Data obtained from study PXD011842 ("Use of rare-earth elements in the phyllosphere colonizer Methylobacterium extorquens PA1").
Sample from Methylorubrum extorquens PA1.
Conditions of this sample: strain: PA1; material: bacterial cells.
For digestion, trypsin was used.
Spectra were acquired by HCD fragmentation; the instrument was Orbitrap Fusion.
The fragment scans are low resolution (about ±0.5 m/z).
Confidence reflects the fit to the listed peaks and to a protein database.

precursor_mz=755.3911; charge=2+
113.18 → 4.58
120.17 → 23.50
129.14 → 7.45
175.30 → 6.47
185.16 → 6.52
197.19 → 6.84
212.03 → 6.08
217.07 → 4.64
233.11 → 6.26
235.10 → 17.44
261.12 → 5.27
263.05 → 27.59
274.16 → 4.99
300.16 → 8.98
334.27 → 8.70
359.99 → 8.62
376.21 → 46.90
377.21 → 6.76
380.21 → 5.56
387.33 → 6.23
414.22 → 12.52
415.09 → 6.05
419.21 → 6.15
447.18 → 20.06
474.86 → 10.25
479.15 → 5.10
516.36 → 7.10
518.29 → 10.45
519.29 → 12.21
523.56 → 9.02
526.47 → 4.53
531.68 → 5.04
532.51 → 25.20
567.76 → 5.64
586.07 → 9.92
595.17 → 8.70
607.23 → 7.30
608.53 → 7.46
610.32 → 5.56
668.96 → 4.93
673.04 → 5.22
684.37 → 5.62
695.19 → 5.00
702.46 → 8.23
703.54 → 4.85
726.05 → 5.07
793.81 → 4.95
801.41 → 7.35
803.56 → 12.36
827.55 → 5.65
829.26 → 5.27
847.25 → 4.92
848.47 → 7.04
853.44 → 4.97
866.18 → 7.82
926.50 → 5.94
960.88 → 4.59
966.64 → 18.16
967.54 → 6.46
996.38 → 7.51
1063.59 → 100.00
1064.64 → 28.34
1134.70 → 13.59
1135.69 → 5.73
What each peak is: 175.30 -> y1 +R | 274.16 -> y2 +V | 387.33 -> y3 +L | 702.46 -> y5 +WE | 803.56 -> y6 +T | 966.64 -> y7 +Y | 1063.59 -> y8 +P | 532.51 -> y8(2+) | 1134.70 -> y9 +A | 263.05 -> b2 +FD | 376.21 -> b3 +L | 447.18 -> b4 +A | 684.37 -> y5-H2O | 474.86 -> y7-H2O(2+) | 523.56 -> y8-H2O(2+) | 526.47 -> b5-H2O | 235.10 -> a2 | 419.21 -> a4 | 377.21 -> b3 iso1 | 703.54 -> y5 iso1 | 967.54 -> y7 iso1 | 1064.64 -> y8 iso1 | 1135.69 -> y9 iso1
Top hit: FDLAPYTWELVR 0.99
Calculated mass: 1508.7664 Da | Precursor error: +0.8 ppm | Backbone bonds with an ion: 9 of 11 | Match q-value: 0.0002 | Measured neutral mass: 1508.768 Da | Residues whose order the peaks leave open: F1-D2, W8-E9